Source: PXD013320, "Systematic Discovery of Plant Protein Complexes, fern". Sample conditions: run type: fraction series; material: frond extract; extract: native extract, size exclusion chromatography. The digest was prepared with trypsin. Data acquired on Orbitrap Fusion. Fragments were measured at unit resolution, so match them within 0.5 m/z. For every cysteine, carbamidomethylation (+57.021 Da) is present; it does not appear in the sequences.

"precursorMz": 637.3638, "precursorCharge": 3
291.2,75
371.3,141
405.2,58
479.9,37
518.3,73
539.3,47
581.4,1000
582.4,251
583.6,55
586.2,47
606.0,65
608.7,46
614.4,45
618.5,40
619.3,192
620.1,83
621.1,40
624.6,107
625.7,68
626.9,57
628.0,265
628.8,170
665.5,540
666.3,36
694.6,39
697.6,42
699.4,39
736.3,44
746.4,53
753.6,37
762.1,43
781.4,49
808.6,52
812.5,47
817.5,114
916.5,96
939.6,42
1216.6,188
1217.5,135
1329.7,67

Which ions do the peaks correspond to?
291.2  y5++
371.3  y3+
405.2  b3+
518.3  b4+
581.4  y5+
582.4  y5+ 13C
614.4  b5-NH3+
665.5  b12++
694.6  y6+
746.4  b6+
753.6  y14++
817.5  b7+ or y15++
916.5  b8+
1216.6  b11+
1217.5  b11+ 13C
1329.7  b12+

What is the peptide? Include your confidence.
IYQLIDAVDANIPIPVR, 0.99